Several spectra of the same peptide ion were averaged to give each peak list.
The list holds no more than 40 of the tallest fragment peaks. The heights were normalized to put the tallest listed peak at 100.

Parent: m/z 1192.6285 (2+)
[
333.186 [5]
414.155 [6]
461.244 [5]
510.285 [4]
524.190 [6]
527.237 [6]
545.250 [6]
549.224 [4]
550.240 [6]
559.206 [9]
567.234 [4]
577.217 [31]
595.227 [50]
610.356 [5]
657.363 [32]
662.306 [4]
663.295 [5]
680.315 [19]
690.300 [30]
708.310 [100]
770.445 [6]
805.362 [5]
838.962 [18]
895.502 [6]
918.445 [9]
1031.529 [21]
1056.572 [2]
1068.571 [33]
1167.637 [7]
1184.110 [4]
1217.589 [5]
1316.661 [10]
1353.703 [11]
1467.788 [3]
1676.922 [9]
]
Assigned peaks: 333.186 y2, 461.244 y3, 510.285 internal PLLGE, 524.190 b5, 567.234 a6, 577.217 b6-18, 595.227 b6, 657.363 y5, 680.315 a7, 690.300 b7-18, 708.310 b7, 770.445 y6, 805.362 b8, 838.962 y15(2+), 895.502 y16(2+), 918.445 b9, 1031.529 b10, 1068.571 y9, 1167.637 y10, 1184.110 p-17(2+), 1217.589 b12, 1316.661 b13, 1353.703 y12, 1676.922 y15
ID: SADYSAIPLLGEVPSNLPVQWK
Estimated probability: 99%
Alternative assignments: none
Calculated mass: 2383.2424 Da
Intensity explained: 89%
Backbone bonds with an ion: 12 of 21
Order not shown by the fragments: S1-S5, G11-E12, P14-N16, P18-V19, W21-K22

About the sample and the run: The sample was taken from Zea mays. MS2 fragmentation method: CID.